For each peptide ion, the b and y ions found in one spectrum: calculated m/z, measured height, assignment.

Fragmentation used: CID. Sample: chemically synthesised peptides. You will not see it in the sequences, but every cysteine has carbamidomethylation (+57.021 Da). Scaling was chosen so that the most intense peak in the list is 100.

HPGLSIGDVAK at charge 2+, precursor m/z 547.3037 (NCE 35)
147.113 1 y1
218.150 2 y2
235.119 48 b2
245.137 1 y5^2+
292.140 1 b3
317.218 10 y3
331.685 1 b7^2+
345.195 1 y7^2+
389.198 1 b8^2+
405.224 1 b4
430.248 1 y9^2+
432.245 1 y4
438.732 1 b9^2+
474.251 1 b10^2+
478.774 100 y10^2+
489.267 3 y5
492.257 1 b5
602.351 2 y6
605.341 1 b6
662.362 1 b7
689.383 4 y7
777.389 5 b8
802.467 4 y8
859.488 61 y9
876.457 2 b9
947.495 4 b10
956.541 18 y10

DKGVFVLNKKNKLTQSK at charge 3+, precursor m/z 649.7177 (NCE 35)
234.145 1 y2
244.129 4 b2
274.147 1 b5^2+
301.151 1 b3
352.719 1 y6^2+
362.203 1 y3
380.224 1 b7^2+
400.219 4 b4
409.740 1 y7^2+
437.245 1 b8^2+
463.251 3 y4
473.788 3 y8^2+
501.293 1 b9^2+
537.835 2 y9^2+
547.287 2 b5
565.340 5 b10^2+
576.335 4 y5
594.857 5 y10^2+
622.362 3 b11^2+
686.409 3 b12^2+
700.933 10 y12^2+
704.430 3 y6
742.951 1 b13^2+
759.440 2 b7
774.467 55 y13^2+
793.475 1 b14^2+
818.473 7 y7
824.001 12 y14^2+
852.512 100 y15^2+
857.504 3 b15^2+
873.483 1 b8
901.020 8 b16^2+
916.559 1 y16^2+
946.568 4 y8
1001.578 3 b9
1074.663 1 y9
1129.673 1 b10
1188.706 1 y10
1243.716 1 b11
1301.790 1 y11
1371.811 1 b12
1400.858 1 y12

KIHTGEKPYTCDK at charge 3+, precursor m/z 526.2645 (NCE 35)
240.650 1 b4^2+
242.186 8 b2
262.113 4 y4^2+
262.140 4 y2
379.245 4 b3
392.171 30 y6^2+
397.730 13 b7^2+
422.170 3 y3
446.256 1 b8^2+
480.293 7 b4
520.740 100 y8^2+
537.314 5 b5
599.774 7 y10^2+
658.327 5 b11^2+
668.304 17 y11^2+
686.281 9 y5
715.840 31 b12^2+
724.846 40 y12^2+
783.334 24 y6
794.452 5 b7
911.429 1 y7
1040.472 2 y8
1054.568 1 b9

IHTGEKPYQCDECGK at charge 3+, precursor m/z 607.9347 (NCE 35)
204.134 1 y2
205.113 1 b4^2+
247.107 1 y4^2+
251.150 20 b2
269.635 1 b5^2+
352.198 2 b3
364.165 3 y3
382.208 1 b7^2+
409.219 1 b4
448.665 1 y7^2+
463.740 1 b8^2+
493.208 7 y4
527.769 1 b9^2+
530.197 1 y8^2+
538.262 1 b5
578.724 3 y9^2+
608.234 1 y5
642.771 4 y10^2+
665.298 2 b11^2+
666.357 1 b6
707.292 1 y11^2+
729.820 2 b12^2+
735.803 27 y12^2+
763.410 1 b7
768.265 4 y6
786.327 100 y13^2+
809.835 1 b13^2+
838.346 3 b14^2+
854.856 1 y14^2+
896.324 1 y7
926.473 1 b8
1054.532 1 b9
1059.387 1 y8
1156.440 2 y9
1214.562 1 b10
1284.535 1 y10
1458.632 1 b12
1470.599 1 y12

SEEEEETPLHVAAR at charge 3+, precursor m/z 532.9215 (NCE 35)
175.119 1 y1
208.634 1 y4^2+
217.082 15 b2
246.156 1 y2
277.164 1 y5^2+
317.193 1 y3
333.706 1 y6^2+
346.124 5 b3
382.232 10 y7^2+
416.262 1 y4
432.756 17 y8^2+
475.167 4 b4
497.277 14 y9^2+
553.320 4 y5
561.799 20 y10^2+
591.251 1 b10^2+
604.210 2 b5
626.320 18 y11^2+
640.786 1 b11^2+
666.405 3 y6
676.304 1 b12^2+
690.841 100 y12^2+
711.823 1 b13^2+
733.252 2 b6
755.363 1 y13^2+
763.457 2 y7
834.300 2 b7
864.505 1 y8
931.353 1 b8
993.548 1 y9
1044.437 1 b9
1122.590 1 y10

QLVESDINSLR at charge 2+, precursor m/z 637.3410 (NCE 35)
242.150 14 b2
288.203 8 y2
301.685 1 y5^2+
341.218 19 b3
359.198 1 y6^2+
375.235 26 y3
402.714 1 y7^2+
467.235 9 y8^2+
470.261 9 b4
489.278 58 y4
516.770 26 y9^2+
557.293 3 b5
573.312 2 y10^2+
602.362 28 y5
672.320 5 b6
717.389 38 y6
785.404 4 b7
804.421 100 y7
899.447 3 b8
933.464 95 y8
986.479 1 b9
1032.532 63 y9
1099.563 3 b10
1145.616 1 y10

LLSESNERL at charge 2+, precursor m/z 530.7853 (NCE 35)
227.175 23 b2
266.148 1 y4^2+
288.203 4 y2
309.664 1 y5^2+
314.207 4 b3
374.185 1 y6^2+
417.701 11 y7^2+
443.250 4 b4
465.238 11 b8^2+
474.243 6 y8^2+
531.289 1 y4
618.321 19 y5
644.325 1 b6
747.363 9 y6
773.368 1 b7
834.395 100 y7
929.469 1 b8
947.479 2 y8

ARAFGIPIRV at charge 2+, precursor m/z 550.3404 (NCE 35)
228.146 21 b2
252.140 1 b5^2+
274.187 4 y2
299.183 5 b3
299.208 5 y5^2+
308.682 1 b6^2+
357.208 8 b7^2+
387.271 2 y3
401.253 5 y7^2+
446.251 4 b4
484.324 72 y4
491.801 93 b9^2+
503.272 9 b5
514.822 8 y9^2+
597.408 7 y5
616.357 100 b6
654.430 35 y6
713.409 2 b7
801.498 30 y7
826.493 37 b8
872.535 81 y8
982.594 1 b9

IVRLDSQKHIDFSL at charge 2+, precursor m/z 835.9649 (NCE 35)
366.202 5 y3
369.261 7 b3
430.237 1 y7^2+
481.229 1 y4
482.345 3 b4
494.267 5 y8^2+
539.312 1 b9^2+
594.313 12 y5
595.854 43 b10^2+
597.372 46 b5
653.367 80 b11^2+
684.404 3 b6
726.902 78 b12^2+
729.889 5 y12^2+
731.372 45 y6
770.418 100 b13^2+
779.423 28 y13^2+
812.462 33 b7
859.467 9 y7
940.557 71 b8
987.526 1 y8
1074.558 25 y9
1077.616 17 b9
1189.585 3 y10
1190.700 11 b10
1302.669 4 y11
1305.727 6 b11
1452.796 1 b12

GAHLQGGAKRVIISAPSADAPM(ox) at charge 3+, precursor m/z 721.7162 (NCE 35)
254.137 1 b5^2+
263.106 100 y2
266.125 1 b3
311.159 1 b7^2+
334.143 11 y3
379.209 2 b4
449.170 2 y4
488.775 1 b10^2+
507.267 3 b5
520.207 1 y5
538.310 2 b11^2+
564.289 1 b6
594.852 6 b12^2+
607.239 1 y6
621.310 1 b7
651.394 15 b13^2+
672.353 1 y13^2+
692.347 2 b8
694.910 9 b14^2+
704.292 13 y7
730.428 21 b15^2+
736.401 1 y14^2+
775.329 2 y8
778.955 3 b16^2+
800.430 1 y16^2+
820.442 1 b9
822.471 7 b17^2+
828.941 2 y17^2+
857.989 18 b18^2+
862.361 5 y9
892.970 4 y18^2+
915.503 48 b19^2+
975.445 3 y10
976.544 1 b10
999.548 2 b21^2+
1053.560 1 y21^2+
1075.612 1 b11
1088.529 1 y11
1187.598 1 y12
1188.696 1 b12
1301.780 1 b13
1388.812 1 b14
1459.849 1 b15

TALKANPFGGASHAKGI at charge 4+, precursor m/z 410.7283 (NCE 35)
132.102 1 y1
159.113 1 y3^2+
173.092 6 b2
189.123 1 y2
228.466 1 y7^3+
243.158 1 b5^2+
247.473 1 y8^3+
263.161 1 y5^2+
266.480 1 y9^3+
286.176 1 b3
300.179 1 b6^2+
306.677 1 y6^2+
315.503 1 y10^3+
317.218 1 y3
342.195 1 y7^2+
347.854 13 y11^3+
348.706 4 b7^2+
370.706 1 y8^2+
385.868 1 y12^3+
388.255 1 y4
399.217 19 y9^2+
414.271 1 b4
418.219 1 b13^3+
422.240 1 b8^2+
441.898 1 b14^3+
450.751 1 b9^2+
452.246 4 y14^3+
472.751 4 y10^2+
484.597 5 b15^3+
485.308 1 b5
489.940 100 y15^3+
503.604 1 b16^3+
513.619 15 y16^3+
521.277 6 y11^2+
525.314 1 y5
558.296 1 b12^2+
578.299 1 y12^2+
599.351 4 b6
612.346 1 y6
613.817 3 y13^2+
662.344 1 b14^2+
677.865 1 y14^2+
683.383 1 y7
696.404 1 b7
726.391 1 b15^2+
740.405 1 y8
797.426 1 y9
843.472 1 b8
900.494 1 b9
944.495 1 y10
1041.548 1 y11

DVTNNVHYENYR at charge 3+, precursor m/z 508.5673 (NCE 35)
175.119 1 y1
215.103 100 b2
291.138 1 y4^2+
316.150 13 b3
338.182 1 y2
372.669 8 y5^2+
390.685 1 b7^2+
430.193 2 b4
441.199 23 y6^2+
452.225 6 y3
472.217 2 b8^2+
536.738 1 b9^2+
544.236 5 b5
547.754 33 y8^2+
581.268 6 y4
593.760 1 b10^2+
604.776 67 y9^2+
643.305 4 b6
675.291 5 b11^2+
704.834 4 y11^2+
744.331 15 y5
780.363 1 b7
881.390 2 y6
980.458 1 y7
1072.469 1 b9
1094.501 1 y8
1186.512 1 b10

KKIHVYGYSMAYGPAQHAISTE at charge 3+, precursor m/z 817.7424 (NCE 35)
249.108 2 y2
254.174 1 b4^2+
257.197 1 b2
303.708 1 b5^2+
329.164 1 y6^2+
336.140 4 y3
370.281 1 b3
385.240 1 b6^2+
393.193 1 y7^2+
449.224 1 y4
477.238 4 y9^2+
495.282 2 b8^2+
505.749 3 y10^2+
507.340 2 b4
520.261 1 y5
538.798 1 b9^2+
587.280 4 y11^2+
604.318 9 b10^2+
606.409 3 b5
639.837 26 b11^2+
657.320 4 y6
688.319 2 y13^2+
721.368 49 b12^2+
749.879 41 b13^2+
769.472 22 b6
785.379 4 y7
826.493 2 b7
833.924 5 b15^2+
856.416 1 y8
897.953 6 b16^2+
923.409 3 y17^2+
953.469 19 y9
966.483 7 b17^2+
972.943 1 y18^2+
989.557 2 b8
1002.001 12 b18^2+
1010.490 22 y10
1041.473 2 y19^2+
1058.543 100 b19^2+
1076.589 1 b9
1098.015 4 y20^2+
1102.059 19 b20^2+
1152.583 7 b21^2+
1162.062 2 y21^2+
1173.553 10 y11
1207.629 1 b10
1244.591 3 y12
1278.666 5 b11
1375.631 1 y13
1441.730 3 b12
1462.663 1 y14
1498.751 2 b13
1666.841 1 b15
1682.748 1 y16